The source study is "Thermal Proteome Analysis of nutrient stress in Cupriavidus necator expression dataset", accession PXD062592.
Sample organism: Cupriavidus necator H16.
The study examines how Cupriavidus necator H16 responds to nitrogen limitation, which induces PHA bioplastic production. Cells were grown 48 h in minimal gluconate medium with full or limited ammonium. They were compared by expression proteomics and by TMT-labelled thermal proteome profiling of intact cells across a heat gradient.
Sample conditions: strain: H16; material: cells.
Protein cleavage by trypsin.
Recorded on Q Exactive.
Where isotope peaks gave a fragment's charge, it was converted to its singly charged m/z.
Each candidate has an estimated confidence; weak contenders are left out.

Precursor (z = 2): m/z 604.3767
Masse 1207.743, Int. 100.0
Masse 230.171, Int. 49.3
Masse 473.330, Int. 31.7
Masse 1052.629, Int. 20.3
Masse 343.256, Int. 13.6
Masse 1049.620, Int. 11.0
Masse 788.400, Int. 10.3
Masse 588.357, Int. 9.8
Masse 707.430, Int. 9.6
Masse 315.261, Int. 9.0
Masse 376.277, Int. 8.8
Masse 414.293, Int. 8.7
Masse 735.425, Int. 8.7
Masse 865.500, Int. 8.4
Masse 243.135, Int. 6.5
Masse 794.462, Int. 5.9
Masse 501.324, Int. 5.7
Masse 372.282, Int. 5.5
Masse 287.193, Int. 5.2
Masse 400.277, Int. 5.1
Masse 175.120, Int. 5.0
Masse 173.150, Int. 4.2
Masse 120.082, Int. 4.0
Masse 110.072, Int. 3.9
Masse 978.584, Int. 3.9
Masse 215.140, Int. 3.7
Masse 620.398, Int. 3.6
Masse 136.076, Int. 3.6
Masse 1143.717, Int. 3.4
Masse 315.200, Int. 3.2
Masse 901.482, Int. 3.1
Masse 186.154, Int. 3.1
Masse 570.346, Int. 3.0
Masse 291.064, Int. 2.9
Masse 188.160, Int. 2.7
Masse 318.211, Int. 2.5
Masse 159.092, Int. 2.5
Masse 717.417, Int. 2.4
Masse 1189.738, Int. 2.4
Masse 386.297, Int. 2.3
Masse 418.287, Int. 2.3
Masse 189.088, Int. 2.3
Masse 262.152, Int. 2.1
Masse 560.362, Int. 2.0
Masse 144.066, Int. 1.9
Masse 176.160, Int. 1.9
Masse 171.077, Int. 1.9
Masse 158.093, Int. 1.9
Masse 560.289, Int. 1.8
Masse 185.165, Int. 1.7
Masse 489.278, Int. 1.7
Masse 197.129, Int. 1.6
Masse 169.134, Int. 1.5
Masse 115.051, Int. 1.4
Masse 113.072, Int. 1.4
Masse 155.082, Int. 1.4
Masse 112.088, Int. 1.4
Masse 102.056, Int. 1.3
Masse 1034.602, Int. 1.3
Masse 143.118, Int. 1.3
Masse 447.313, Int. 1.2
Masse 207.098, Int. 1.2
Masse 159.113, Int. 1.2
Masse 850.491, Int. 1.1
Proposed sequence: (+229.16)-LASSFPK(+229.16) [0.99]
PTMs: a TMT 6/10/11-plex tag on the N-terminus and a TMT 6/10/11-plex tag on K7
Elemental formula: C51[13C]8H96N10[15N]2O14
Precursor error: +0.9 ppm
Intensity explained: 66%
Taxon: Cupriavidus necator
Stretches of unproven order: none
Annotation:
Masse 1207.743, Int. 100.0 = p
Masse 230.171, Int. 49.3 = whole tag
Masse 473.330, Int. 31.7 = y2
Masse 1052.629, Int. 20.3 = unknown
Masse 343.256, Int. 13.6 = b1
Masse 1049.620, Int. 11.0 = unknown
Masse 788.400, Int. 10.3 = unknown
Masse 588.357, Int. 9.8 = b4
Masse 707.430, Int. 9.6 = y4
Masse 315.261, Int. 9.0 = a1
Masse 376.277, Int. 8.8 = y1
Masse 414.293, Int. 8.7 = b2
Masse 735.425, Int. 8.7 = b5
Masse 865.500, Int. 8.4 = y6
Masse 243.135, Int. 6.5 = unknown
Masse 794.462, Int. 5.9 = y5
Masse 501.324, Int. 5.7 = b3
Masse 372.282, Int. 5.5 = unknown
Masse 287.193, Int. 5.2 = unknown
Masse 400.277, Int. 5.1 = unknown
Masse 175.120, Int. 5.0 = unknown
Masse 173.150, Int. 4.2 = unknown
Masse 120.082, Int. 4.0 = F immonium
Masse 110.072, Int. 3.9 = unknown
Masse 978.584, Int. 3.9 = unknown
Masse 215.140, Int. 3.7 = unknown
Masse 620.398, Int. 3.6 = y3
Masse 136.076, Int. 3.6 = unknown
Masse 1143.717, Int. 3.4 = unknown
Masse 315.200, Int. 3.2 = unknown
Masse 901.482, Int. 3.1 = unknown
Masse 186.154, Int. 3.1 = unknown
Masse 570.346, Int. 3.0 = b4-H2O
Masse 291.064, Int. 2.9 = unknown
Masse 188.160, Int. 2.7 = unknown
Masse 318.211, Int. 2.5 = unknown
Masse 159.092, Int. 2.5 = unknown
Masse 717.417, Int. 2.4 = b5-H2O
Masse 1189.738, Int. 2.4 = unknown
Masse 386.297, Int. 2.3 = a2
Masse 418.287, Int. 2.3 = unknown
Masse 189.088, Int. 2.3 = unknown
Masse 262.152, Int. 2.1 = unknown
Masse 560.362, Int. 2.0 = a4
Masse 144.066, Int. 1.9 = unknown
Masse 176.160, Int. 1.9 = unknown
Masse 171.077, Int. 1.9 = unknown
Masse 158.093, Int. 1.9 = unknown
Masse 560.289, Int. 1.8 = unknown
Masse 185.165, Int. 1.7 = unknown
Masse 489.278, Int. 1.7 = unknown
Masse 197.129, Int. 1.6 = unknown
Masse 169.134, Int. 1.5 = unknown
Masse 115.051, Int. 1.4 = unknown
Masse 113.072, Int. 1.4 = unknown
Masse 155.082, Int. 1.4 = unknown
Masse 112.088, Int. 1.4 = unknown
Masse 102.056, Int. 1.3 = unknown
Masse 1034.602, Int. 1.3 = unknown
Masse 143.118, Int. 1.3 = unknown
Masse 447.313, Int. 1.2 = unknown
Masse 207.098, Int. 1.2 = unknown
Masse 159.113, Int. 1.2 = unknown
Masse 850.491, Int. 1.1 = unknown